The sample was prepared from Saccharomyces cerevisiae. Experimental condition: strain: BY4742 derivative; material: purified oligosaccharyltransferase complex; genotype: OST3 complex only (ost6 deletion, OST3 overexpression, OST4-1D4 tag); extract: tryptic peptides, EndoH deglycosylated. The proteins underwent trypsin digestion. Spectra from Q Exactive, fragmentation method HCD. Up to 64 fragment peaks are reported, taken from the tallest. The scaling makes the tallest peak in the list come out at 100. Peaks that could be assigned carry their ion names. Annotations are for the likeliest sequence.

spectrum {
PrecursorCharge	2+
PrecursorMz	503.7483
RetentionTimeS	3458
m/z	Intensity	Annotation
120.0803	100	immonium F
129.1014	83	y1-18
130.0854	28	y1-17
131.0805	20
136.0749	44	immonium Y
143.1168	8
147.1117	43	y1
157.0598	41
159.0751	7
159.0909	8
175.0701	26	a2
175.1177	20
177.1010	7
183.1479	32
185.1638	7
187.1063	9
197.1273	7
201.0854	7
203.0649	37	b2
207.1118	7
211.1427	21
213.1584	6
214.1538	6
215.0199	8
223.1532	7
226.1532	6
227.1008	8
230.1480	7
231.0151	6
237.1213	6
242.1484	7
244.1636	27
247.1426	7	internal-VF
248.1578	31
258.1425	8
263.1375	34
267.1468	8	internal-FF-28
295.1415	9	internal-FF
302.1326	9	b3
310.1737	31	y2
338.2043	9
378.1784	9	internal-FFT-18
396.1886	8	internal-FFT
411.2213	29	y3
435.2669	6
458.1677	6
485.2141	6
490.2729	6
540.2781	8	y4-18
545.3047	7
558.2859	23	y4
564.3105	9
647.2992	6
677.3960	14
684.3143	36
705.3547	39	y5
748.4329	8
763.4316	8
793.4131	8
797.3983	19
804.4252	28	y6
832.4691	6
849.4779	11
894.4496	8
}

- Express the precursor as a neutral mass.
  1005.482 Da, from (m/z − 1.00728) × 2.

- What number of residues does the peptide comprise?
  It has 8 residues.

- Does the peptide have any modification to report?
  No, none to report.

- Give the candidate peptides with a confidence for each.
  SDVFFTYK
Match probability: 0.99
Next best: -